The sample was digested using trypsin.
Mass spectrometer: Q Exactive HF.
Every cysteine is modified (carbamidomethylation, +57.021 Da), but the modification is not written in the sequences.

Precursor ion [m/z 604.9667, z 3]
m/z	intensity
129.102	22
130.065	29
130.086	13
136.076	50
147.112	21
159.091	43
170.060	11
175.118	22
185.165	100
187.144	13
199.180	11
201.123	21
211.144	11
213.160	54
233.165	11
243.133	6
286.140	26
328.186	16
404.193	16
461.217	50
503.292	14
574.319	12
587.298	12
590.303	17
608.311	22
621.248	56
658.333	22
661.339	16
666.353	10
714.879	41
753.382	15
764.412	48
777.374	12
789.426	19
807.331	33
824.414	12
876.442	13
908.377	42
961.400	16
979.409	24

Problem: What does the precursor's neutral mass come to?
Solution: The expression (m/z − 1.00728) × 3 evaluates to 1811.878 Da.

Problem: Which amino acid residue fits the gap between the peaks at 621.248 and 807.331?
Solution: The difference is 186.083, which corresponds to tryptophan (W), residue mass 186.079.

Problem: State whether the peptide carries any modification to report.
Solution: No reportable modification.

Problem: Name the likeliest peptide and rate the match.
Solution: LVVIDFFATWCGPCK [high, 99%]

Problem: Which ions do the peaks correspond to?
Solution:
147.112 → y(1)
404.193 → y(3)
461.217 → y(4)
621.248 → y(5)
807.331 → y(6)
908.377 → y(7)
979.409 → y(8)
213.160 → b(2)
129.102 → y(1)-18
130.086 → y(1)-17
961.400 → y(8)-18
185.165 → a(2)
328.186 → internal VID
159.091 → imm W

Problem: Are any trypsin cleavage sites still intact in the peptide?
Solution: No site was missed.

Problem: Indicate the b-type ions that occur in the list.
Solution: b2.